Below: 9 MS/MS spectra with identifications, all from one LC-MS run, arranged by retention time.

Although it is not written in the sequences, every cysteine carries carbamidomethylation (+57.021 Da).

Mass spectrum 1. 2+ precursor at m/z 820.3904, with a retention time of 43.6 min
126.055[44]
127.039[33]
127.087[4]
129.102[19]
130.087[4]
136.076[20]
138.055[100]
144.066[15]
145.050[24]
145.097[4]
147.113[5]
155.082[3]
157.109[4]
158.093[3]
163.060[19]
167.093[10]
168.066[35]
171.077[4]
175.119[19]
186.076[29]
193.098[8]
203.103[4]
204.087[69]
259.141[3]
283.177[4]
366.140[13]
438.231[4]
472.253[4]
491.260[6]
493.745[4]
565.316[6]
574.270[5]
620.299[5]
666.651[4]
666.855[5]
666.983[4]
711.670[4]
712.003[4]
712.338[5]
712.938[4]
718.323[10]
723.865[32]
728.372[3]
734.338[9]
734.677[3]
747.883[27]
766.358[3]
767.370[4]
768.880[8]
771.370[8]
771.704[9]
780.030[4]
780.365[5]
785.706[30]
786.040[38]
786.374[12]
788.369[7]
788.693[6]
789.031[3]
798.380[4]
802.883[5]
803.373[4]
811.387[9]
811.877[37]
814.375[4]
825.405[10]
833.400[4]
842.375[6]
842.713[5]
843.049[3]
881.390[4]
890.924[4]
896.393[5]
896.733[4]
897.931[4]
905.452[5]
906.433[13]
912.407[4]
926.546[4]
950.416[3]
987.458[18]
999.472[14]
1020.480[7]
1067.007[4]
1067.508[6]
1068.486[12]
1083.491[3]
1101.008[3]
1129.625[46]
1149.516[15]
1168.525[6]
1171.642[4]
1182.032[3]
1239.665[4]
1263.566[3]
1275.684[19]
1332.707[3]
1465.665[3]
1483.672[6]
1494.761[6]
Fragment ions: 175.12 (y1), 491.26 (y4), 620.30 (y5), 912.41 (y7), 1168.53 (y9), 1483.67 (y12), 472.25 (b4), 728.37 (b6), 1020.48 (b8), 1149.52 (b9), 1465.67 (b12), 157.11 (y1-H2O), 158.09 (y1-NH3), 259.14 (y2-NH3), 811.39 (parent-H2O^2), 811.88 (parent-NH3^2), 136.08 (imm(Y))
Peptide call: RSVEQQYEESQTR
Confidence: 90%
Alternative assignments: nothing close
Molecular formula: C66H106N22O27; Matched intensity: 14%; Order not shown by the fragments: S2-E4, Y7-E8, S10-T12

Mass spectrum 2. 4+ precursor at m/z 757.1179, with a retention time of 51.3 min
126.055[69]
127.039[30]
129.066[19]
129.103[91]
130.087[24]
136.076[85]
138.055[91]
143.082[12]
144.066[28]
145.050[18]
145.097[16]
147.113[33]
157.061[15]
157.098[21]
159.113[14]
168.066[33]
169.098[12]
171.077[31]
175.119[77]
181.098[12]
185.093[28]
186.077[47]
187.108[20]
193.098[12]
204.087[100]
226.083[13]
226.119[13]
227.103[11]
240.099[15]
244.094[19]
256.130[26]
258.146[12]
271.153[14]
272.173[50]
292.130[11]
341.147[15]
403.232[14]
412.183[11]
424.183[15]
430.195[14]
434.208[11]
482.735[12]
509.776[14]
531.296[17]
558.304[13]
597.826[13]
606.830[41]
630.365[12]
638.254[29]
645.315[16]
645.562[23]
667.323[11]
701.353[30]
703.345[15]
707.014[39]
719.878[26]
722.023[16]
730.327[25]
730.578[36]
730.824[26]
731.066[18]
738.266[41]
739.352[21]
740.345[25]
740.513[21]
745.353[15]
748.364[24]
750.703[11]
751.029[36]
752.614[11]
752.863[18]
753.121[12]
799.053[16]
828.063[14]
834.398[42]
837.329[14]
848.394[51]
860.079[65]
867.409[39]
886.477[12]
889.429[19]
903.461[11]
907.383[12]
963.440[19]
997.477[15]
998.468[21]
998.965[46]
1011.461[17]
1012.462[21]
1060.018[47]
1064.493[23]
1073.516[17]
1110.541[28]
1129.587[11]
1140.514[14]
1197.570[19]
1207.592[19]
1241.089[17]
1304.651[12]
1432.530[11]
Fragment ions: 175.12 (y1), 509.78 (y9^2), 558.30 (y10^2), 606.83 (y11^2), 719.88 (y13^2), 903.46 (y16^2), 1060.02 (y19^2), 707.01 (y19^3), 1110.54 (y20^2), 1197.57 (y22^2), 1241.09 (y23^2), 860.08 (y24^3), 187.11 (b2), 597.83 (y11-H2O^2), 169.10 (b2-H2O), 256.13 (b3-H2O), 430.20 (b5-H2O), 159.11 (a2), 752.61 (parent-H2O^4), 752.86 (parent-H2O^4 isotope)
Peptide call: VSSSSPSSSTPTDTEHPEPPPPPPSRPDR
Confidence: 90%
Alternative assignments: nothing close
Molecular formula: C127H197N37O49; Matched intensity: 21%; Order not shown by the fragments: V1-S2, P11-D13, T14-H16, P17-E18, P21-D28

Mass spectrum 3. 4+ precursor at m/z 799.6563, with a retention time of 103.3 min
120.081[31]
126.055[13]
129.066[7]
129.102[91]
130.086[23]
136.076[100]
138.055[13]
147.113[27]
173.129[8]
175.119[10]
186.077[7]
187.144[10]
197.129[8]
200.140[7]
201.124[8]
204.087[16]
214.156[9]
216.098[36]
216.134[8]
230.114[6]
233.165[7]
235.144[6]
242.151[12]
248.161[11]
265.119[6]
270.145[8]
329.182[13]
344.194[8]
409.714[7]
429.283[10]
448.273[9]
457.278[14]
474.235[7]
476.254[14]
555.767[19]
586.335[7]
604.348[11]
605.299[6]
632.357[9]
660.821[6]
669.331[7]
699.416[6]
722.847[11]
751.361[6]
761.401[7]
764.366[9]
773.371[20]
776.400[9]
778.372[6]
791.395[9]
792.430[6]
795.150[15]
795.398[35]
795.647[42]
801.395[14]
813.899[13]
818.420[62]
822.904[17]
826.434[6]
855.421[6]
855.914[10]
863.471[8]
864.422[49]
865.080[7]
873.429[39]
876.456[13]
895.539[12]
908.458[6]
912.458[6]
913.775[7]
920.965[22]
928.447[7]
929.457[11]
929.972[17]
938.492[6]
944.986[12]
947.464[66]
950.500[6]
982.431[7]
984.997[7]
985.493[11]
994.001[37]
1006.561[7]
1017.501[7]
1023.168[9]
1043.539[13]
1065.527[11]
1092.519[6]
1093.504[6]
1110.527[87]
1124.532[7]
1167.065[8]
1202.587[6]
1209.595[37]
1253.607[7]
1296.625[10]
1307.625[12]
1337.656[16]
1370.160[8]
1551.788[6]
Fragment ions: 147.11 (y1), 248.16 (y2), 476.25 (y4), 632.36 (y5), 761.40 (y6), 818.42 (y7), 409.71 (y7^2), 947.46 (y8), 474.24 (y8^2), 1110.53 (y9), 555.77 (y9^2), 1209.60 (y10), 605.30 (y10^2), 1337.66 (y11), 669.33 (y11^2), 1551.79 (y13), 776.40 (y13^2), 876.46 (y15^2), 944.99 (y16^2), 1167.07 (y20^2), 1202.59 (y21^2), 1296.63 (y23^2), 1370.16 (y24^2), 913.78 (y24^3), 1023.17 (y27^3), 216.13 (b2), 344.19 (b3), 457.28 (b4), 604.35 (b5), 792.43 (b7), 863.47 (b8), 950.50 (b9), 1065.53 (b10), 1307.63 (b12), 722.85 (b13^2), 773.37 (b14^2), 822.90 (b15^2), 873.43 (b16^2), 929.97 (b17^2), 994.00 (b18^2), 1043.54 (b19^2), 855.42 (b23^3), 129.10 (y1-H2O), 130.09 (y1-NH3), 801.40 (y7-NH3), 929.46 (y8-H2O), 1092.52 (y9-H2O), 1093.50 (y9-NH3), 660.82 (y11-NH3^2), 586.34 (b5-H2O), 764.37 (b14-H2O^2), 813.90 (b15-H2O^2), 864.42 (b16-H2O^2), 920.97 (b17-H2O^2), 985.00 (b18-H2O^2), 985.49 (b18-NH3^2), 429.28 (a4), 795.15 (parent-H2O^4), 795.40 (parent-NH3^4), 173.13 (int(TV-CO)), 201.12 (int(TV)), 214.16 (int(QI-CO)), 216.10 (int(SQ)), 242.15 (int(QI)), 329.18 (int(SQI)), 120.08 (imm(F)), 136.08 (imm(Y)), 795.65 (parent-NH3^4 isotope)
Peptide call: KSQIFSTASDNQHTVTIQVYEGERPMTK
Confidence: 99%
Alternative assignments: nothing close
Molecular formula: C137H219N39O47S; Matched intensity: 84%; Order not shown by the fragments: S6-T7, N11-Q12, P25-M26

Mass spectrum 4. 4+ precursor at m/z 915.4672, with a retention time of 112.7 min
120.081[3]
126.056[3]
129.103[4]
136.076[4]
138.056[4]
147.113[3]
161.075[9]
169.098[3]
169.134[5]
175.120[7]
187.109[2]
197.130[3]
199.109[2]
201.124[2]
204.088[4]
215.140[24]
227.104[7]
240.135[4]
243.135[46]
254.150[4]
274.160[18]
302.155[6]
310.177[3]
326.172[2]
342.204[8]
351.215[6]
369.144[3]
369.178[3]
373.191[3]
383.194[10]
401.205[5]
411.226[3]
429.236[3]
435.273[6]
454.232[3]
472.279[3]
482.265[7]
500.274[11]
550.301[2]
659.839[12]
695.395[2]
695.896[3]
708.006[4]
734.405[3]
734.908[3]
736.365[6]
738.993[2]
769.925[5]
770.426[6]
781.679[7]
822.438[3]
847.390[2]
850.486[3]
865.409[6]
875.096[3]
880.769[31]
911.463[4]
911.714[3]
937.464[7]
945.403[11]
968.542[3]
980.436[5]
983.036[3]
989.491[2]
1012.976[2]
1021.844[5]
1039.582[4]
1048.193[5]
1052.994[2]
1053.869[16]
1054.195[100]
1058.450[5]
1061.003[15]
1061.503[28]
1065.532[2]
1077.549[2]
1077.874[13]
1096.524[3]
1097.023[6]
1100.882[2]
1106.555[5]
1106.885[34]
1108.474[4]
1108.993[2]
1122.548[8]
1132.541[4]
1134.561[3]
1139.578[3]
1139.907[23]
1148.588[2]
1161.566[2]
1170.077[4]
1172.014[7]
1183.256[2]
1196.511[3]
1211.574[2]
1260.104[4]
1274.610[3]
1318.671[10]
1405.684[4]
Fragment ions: 175.12 (y1), 435.27 (y3), 550.30 (y4), 736.37 (y6), 865.41 (y7), 980.44 (y8), 1196.51 (y10), 1061.00 (y19^2), 1096.52 (y20^2), 1053.87 (y30^3), 1077.55 (y31^3), 1106.56 (y32^3), 1139.58 (y33^3), 243.14 (b2), 342.20 (b3), 429.24 (b4), 500.27 (b5), 850.49 (b8), 734.41 (b15^2), 769.93 (b16^2), 411.23 (b4-H2O), 482.27 (b5-H2O), 215.14 (a2), 472.28 (a5), 240.14 (int(AAP)), 351.22 (int(PPR)), 120.08 (imm(F)), 734.91 (b15^2 isotope), 770.43 (b16^2 isotope), 1061.50 (y19^2 isotope), 1097.02 (y20^2 isotope)
Peptide call: LEVSAPPRPPPPSAAAPPRPPPPADTDDEGEDIFR
Confidence: 90%
Alternative assignments: nothing close
Molecular formula: C162H248N44O53; Matched intensity: 34%; Protein: Vinculin (A0A8R2M8N6); Position in protein: 753-787; Order not shown by the fragments: L1-E2, P6-R8, P9-A15, P17-D25, T26-D27, G30-E31, I33-F34

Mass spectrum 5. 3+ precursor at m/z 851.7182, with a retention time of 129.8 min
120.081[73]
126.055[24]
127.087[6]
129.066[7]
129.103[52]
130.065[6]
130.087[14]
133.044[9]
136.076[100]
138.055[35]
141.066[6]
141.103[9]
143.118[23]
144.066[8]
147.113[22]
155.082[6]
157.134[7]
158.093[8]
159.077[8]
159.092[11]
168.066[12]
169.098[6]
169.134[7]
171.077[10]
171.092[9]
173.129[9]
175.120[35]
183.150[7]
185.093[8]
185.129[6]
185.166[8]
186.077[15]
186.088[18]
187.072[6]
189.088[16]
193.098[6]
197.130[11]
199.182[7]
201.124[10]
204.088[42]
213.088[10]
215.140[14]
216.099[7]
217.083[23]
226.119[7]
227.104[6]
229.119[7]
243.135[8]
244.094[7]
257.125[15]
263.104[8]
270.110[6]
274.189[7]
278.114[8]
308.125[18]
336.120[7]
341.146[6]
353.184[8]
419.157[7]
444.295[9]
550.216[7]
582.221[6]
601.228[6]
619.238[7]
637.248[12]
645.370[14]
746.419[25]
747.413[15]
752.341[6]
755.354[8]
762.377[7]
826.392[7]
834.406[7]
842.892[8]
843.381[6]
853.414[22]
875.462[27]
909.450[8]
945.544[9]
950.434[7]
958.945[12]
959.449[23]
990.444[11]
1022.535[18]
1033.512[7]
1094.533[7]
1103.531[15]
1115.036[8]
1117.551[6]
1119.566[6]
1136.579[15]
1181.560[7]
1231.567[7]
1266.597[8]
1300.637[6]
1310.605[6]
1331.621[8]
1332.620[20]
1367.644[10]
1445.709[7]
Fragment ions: 175.12 (y1), 274.19 (y2), 444.30 (y4), 645.37 (y6), 746.42 (y7), 875.46 (y8), 1022.54 (y9), 1136.58 (y10), 958.95 (y17^2), 217.08 (b2), 550.22 (b5), 637.25 (b6), 158.09 (y1-NH3), 950.43 (y17-NH3^2), 619.24 (b6-H2O), 189.09 (a2), 244.09 (int(DGA)), 270.11 (int(PDG)), 341.15 (int(PDGA)), 120.08 (imm(F)), 136.08 (imm(Y)), 959.45 (y17^2 isotope)
Peptide call: SEFDASPDGAYNYNFETSNGIVR
Confidence: 99%
Alternative assignments: nothing close
Molecular formula: C111H157N29O41; Matched intensity: 35%; Order not shown by the fragments: S1-E2, F3-A5, P7-Y13, S18-N19, G20-I21

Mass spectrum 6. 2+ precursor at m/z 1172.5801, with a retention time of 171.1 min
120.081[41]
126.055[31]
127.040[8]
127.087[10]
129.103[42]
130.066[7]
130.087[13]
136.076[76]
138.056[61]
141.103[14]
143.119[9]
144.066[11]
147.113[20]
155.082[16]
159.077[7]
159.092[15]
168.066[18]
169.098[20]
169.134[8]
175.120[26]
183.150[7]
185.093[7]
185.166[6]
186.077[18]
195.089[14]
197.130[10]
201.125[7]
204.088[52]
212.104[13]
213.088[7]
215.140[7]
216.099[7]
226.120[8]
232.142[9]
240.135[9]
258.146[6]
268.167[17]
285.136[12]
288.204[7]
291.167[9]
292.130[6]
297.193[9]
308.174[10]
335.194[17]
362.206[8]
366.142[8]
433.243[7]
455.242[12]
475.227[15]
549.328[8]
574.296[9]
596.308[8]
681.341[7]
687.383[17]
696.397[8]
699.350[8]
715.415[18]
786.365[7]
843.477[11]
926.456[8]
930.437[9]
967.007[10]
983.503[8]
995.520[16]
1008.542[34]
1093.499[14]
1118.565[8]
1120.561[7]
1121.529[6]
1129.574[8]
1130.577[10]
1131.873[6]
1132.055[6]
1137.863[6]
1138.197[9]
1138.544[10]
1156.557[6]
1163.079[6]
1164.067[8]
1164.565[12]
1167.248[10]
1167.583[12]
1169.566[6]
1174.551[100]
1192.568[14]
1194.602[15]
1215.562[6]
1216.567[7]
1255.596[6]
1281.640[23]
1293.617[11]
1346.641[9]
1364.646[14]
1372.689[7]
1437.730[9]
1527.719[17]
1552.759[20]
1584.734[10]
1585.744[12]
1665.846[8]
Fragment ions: 147.11 (y1), 291.17 (y3), 362.21 (y4), 433.24 (y5), 596.31 (y6), 1215.56 (y11), 195.09 (b2), 308.17 (b3), 455.24 (b4), 1129.57 (b10), 129.10 (y1-H2O), 130.09 (y1-NH3), 1164.07 (parent-NH3^2), 120.08 (imm(F)), 136.08 (imm(Y)), 1130.58 (b10 isotope), 1164.57 (parent-NH3^2 isotope), 1216.57 (y11 isotope)
Peptide call: HGLFLFADEVYQDNVYAAGSK
Confidence: 90%
Alternative assignments: nothing close
Molecular formula: C108H154N26O33; Matched intensity: 22%; Protein: alanine transaminase (A0A8R2LY49); Position in protein: 285-305; Order not shown by the fragments: H1-G2, L5-V10, Y11-V15, G19-S20

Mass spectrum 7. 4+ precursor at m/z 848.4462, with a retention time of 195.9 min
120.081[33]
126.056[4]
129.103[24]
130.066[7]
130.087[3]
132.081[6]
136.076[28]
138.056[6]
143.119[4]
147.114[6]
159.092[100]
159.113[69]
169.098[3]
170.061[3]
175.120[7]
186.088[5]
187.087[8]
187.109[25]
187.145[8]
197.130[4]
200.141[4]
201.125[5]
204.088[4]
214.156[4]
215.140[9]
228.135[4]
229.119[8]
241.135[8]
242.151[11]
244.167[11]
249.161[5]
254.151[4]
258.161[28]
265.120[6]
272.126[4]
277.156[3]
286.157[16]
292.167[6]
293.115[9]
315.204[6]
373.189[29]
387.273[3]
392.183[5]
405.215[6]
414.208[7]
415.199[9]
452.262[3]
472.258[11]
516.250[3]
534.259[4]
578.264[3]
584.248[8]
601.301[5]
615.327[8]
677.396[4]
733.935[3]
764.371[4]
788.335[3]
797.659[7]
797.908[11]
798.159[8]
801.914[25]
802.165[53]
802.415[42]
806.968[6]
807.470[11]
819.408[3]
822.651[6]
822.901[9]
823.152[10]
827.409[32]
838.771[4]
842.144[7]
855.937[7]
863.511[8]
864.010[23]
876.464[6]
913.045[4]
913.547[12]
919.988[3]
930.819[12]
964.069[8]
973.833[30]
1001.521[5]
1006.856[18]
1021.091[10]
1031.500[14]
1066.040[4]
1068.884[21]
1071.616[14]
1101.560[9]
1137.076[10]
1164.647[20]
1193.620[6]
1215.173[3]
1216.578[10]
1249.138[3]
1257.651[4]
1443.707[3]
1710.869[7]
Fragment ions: 147.11 (y1), 244.17 (y2), 315.20 (y3), 452.26 (y4), 615.33 (y5), 827.41 (y7), 414.21 (y7^2), 1031.50 (y9), 516.25 (y9^2), 1216.58 (y11), 1443.71 (y13), 1710.87 (y16), 855.94 (y16^2), 919.99 (y17^2), 1001.52 (y18^2), 1066.04 (y19^2), 1101.56 (y20^2), 1137.08 (y21^2), 1193.62 (y22^2), 1257.65 (y23^2), 838.77 (y23^3), 876.46 (y24^3), 930.82 (y25^3), 973.83 (y26^3), 1006.86 (y27^3), 1068.88 (y28^3), 801.91 (y28^4), 187.11 (b2), 373.19 (b3), 472.26 (b4), 601.30 (b5), 764.37 (b6), 129.10 (y1-H2O), 130.09 (y1-NH3), 1249.14 (y23-NH3^2), 169.10 (b2-H2O), 159.11 (a2), 186.09 (int(GQ)), 200.14 (int(NL-CO)), 201.13 (int(VE-CO)), 214.16 (int(IQ-CO)), 228.14 (int(NL)), 229.12 (int(VE)), 242.15 (int(IQ)), 249.16 (int(YI-CO)), 258.16 (int(VW-CO)), 265.12 (int(EY-CO)), 272.13 (int(AAE)), 277.16 (int(YI)), 286.16 (int(VW)), 292.17 (int(YK)), 293.12 (int(EY)), 392.18 (int(VEY)), 405.22 (int(YIQ)), 415.20 (int(WVE)), 534.26 (int(EYIQ)), 578.26 (int(WVEY)), 584.25 (int(PDYHA)), 120.08 (imm(F)), 136.08 (imm(Y)), 159.09 (imm(W)), 802.17 (y28^4 isotope), 802.42 (y28^4 2nd isotope)
Peptide call: SVWVEYIQLAAEYKPAVNLGQGFPDYHAPK
Confidence: 99%
Alternative assignments: nothing close
Molecular formula: C160H232N38O44; Matched intensity: 76%; Protein: Aminotransferase class I/classII large domain-containing protein (101742893, A0A8R2ANJ4); Position in protein: 52-81; Order not shown by the fragments: S1-V2, P15-V17, N18-L19, G20-Q21, G22-F23, P24-D25

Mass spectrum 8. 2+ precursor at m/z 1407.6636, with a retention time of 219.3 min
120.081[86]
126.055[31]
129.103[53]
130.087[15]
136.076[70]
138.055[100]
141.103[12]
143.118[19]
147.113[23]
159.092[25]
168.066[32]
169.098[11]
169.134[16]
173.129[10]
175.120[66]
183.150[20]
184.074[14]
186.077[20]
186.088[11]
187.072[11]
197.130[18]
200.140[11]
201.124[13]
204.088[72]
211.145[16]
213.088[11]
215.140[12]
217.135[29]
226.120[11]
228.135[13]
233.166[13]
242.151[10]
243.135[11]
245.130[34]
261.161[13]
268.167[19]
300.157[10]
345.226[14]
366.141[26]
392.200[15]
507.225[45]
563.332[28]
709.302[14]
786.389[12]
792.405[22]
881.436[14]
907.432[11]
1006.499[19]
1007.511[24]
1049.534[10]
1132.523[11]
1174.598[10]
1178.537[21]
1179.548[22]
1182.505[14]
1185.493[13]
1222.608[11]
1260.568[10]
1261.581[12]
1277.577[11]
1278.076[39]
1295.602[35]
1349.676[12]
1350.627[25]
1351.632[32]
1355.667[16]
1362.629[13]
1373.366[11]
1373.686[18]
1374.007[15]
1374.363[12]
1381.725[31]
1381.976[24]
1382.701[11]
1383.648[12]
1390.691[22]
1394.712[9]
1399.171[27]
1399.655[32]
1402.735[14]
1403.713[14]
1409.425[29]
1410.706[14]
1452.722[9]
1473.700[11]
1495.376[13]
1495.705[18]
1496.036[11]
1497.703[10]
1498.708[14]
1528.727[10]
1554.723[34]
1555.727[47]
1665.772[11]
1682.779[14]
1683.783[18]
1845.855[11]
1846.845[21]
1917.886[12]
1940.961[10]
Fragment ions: 175.12 (y1), 345.23 (y3), 563.33 (y5), 792.41 (y7), 907.43 (y8), 1006.50 (y9), 1350.63 (y13), 1497.70 (y14), 1554.72 (y15), 1682.78 (y16), 1845.86 (y17), 1277.58 (y23^2), 261.16 (b2), 1132.52 (b9), 1261.58 (y12-H2O), 1665.77 (y16-NH3), 233.17 (a2), 392.20 (int(FPF)), 507.23 (int(PFFD)), 709.30 (int(PFFDMA)), 120.08 (imm(F)), 136.08 (imm(Y)), 1351.63 (y13 isotope), 1498.71 (y14 isotope), 1555.73 (y15 isotope), 1683.78 (y16 isotope), 1846.85 (y17 isotope)
Peptide call: LFPFFDMAYQGFATGDVDNDAFAVR
Confidence: 99%
Alternative assignments: nothing close
Molecular formula: C131H180N30O38S; Matched intensity: 33%; Protein: Aspartate aminotransferase (732869, Q1HQC7); Position in protein: 239-263; Order not shown by the fragments: L1-F2, P3-A8, A13-D16, N19-D20, A21-F22, A23-V24

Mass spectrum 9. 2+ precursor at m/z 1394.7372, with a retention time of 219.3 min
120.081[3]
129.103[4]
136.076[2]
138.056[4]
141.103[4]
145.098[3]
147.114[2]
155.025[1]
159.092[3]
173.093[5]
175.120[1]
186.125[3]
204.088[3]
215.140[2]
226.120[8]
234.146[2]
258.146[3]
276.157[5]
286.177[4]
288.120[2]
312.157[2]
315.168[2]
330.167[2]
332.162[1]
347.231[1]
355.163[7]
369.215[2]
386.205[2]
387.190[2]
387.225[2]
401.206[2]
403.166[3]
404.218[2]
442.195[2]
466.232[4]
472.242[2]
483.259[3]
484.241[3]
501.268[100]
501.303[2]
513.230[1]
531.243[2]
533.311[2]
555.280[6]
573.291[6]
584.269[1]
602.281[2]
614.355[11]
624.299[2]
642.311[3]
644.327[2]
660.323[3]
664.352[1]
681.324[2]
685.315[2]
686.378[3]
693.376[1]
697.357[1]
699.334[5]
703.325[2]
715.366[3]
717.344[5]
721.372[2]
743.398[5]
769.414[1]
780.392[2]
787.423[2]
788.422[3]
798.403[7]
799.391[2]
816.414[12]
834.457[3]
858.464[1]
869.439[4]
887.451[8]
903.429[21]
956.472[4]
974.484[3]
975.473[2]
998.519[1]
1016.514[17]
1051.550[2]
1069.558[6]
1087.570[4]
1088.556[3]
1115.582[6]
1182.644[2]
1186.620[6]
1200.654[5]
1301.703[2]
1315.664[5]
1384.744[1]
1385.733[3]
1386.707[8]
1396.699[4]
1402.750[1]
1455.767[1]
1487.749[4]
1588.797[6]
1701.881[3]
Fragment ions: 147.11 (y1), 276.16 (y2), 404.22 (y3), 501.27 (y4), 614.36 (y5), 743.40 (y6), 903.43 (y7), 1016.51 (y8), 1115.58 (y9), 1186.62 (y10), 1315.66 (y11), 1386.71 (y12), 1487.75 (y13), 1588.80 (y14), 1701.88 (y15), 173.09 (b2), 286.18 (b3), 387.23 (b4), 573.29 (b6), 660.32 (b7), 717.34 (b8), 816.41 (b9), 887.45 (b10), 974.48 (b11), 1087.57 (b12), 1200.65 (b13), 1301.70 (b14), 1402.75 (b15), 129.10 (y1-H2O), 258.15 (y2-H2O), 386.21 (y3-H2O), 387.19 (y3-NH3), 483.26 (y4-H2O), 369.22 (b4-H2O), 484.24 (b5-H2O), 555.28 (b6-H2O), 642.31 (b7-H2O), 699.33 (b8-H2O), 798.40 (b9-H2O), 869.44 (b10-H2O), 956.47 (b11-H2O), 1069.56 (b12-H2O), 1182.64 (b13-H2O), 1384.74 (b15-H2O), 1455.77 (b16-H2O), 145.10 (a2), 788.42 (a9), 215.14 (int(LT)), 226.12 (int(PQ)), 288.12 (int(TDA)), 312.16 (int(LTD-H2O)), 315.17 (int(ASGV)), 330.17 (int(LTD)), 355.16 (int(PQE)), 401.21 (int(ALTD)), 403.17 (int(ICE))
Peptide call: TALTDASGVASLLTTAEAVICEIPQEK
Confidence: 99%
Alternative assignments: nothing close
Molecular formula: C119H202N30O44S; Matched intensity: 79%; Protein: Heat shock protein 60 (101741707, A0A8R2AFV9); Position in protein: 525-551; Order not shown by the fragments: T1-A2, D5-A6

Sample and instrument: Species sampled: Bombyx mori. Proteins were subjected to digestion with trypsin. Fragmentation: HCD; instrument: Q Exactive HF.